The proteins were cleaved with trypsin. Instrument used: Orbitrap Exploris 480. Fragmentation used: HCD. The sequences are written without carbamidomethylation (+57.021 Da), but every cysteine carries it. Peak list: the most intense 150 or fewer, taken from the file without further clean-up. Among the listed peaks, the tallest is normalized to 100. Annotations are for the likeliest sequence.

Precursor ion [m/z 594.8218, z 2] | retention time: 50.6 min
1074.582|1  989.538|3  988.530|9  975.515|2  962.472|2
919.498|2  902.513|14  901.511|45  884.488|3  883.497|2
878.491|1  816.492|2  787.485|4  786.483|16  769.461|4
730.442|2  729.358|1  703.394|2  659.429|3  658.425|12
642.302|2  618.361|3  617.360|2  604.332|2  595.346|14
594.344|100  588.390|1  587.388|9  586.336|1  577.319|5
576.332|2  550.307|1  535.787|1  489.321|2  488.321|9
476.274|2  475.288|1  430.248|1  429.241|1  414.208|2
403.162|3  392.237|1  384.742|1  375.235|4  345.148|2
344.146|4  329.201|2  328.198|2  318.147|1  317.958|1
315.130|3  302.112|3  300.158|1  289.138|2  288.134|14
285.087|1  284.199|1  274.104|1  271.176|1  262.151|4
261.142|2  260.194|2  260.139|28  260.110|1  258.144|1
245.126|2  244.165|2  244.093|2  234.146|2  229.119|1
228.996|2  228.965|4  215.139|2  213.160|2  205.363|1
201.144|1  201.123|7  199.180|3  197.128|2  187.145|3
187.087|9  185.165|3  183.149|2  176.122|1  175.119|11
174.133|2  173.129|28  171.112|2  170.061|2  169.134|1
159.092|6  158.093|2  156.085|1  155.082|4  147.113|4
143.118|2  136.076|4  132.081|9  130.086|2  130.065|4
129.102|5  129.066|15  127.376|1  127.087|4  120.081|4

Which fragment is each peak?
175.119 = y1 +R; 262.151 = y2 +S; 375.235 = y3 +L; 488.321 = y4 +L; 587.388 = y5 +V; 658.425 = y6 +A; 786.483 = y7 +Q; 901.511 = y8 +D; 288.134 = b2 +TW; 403.162 = b3 +D; 158.093 = y1-NH3; 245.126 = y2-NH3; 769.461 = y7-NH3; 384.742 = y7-H2O++; 883.497 = y8-H2O; 884.488 = y8-NH3; 535.787 = y9-NH3++; 260.139 = a2; 143.118 = internal AV-CO; 171.112 = internal AV; 185.165 = internal VL-CO; 213.160 = internal VL; 244.093 = internal DQ; 284.199 = internal AVL; 302.112 = internal WD; 315.130 = internal DQA; 159.092 = W immonium; 176.122 = y1 isotope; 261.142 = a2 isotope; 289.138 = b2 isotope; 489.321 = y4 isotope; 588.390 = y5 isotope; 659.429 = y6 isotope; 787.485 = y7 isotope; 902.513 = y8 isotope

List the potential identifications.
TWDQAVLLSR 0.99
Probable second peptide in the scan: TVGDIVQEISK (2+), giving 147.113 = y1; 201.123 = b2; 234.146 = y2; 258.144 = b3; 476.274 = y4; 604.332 = y5; 703.394 = y6; 988.530 = y9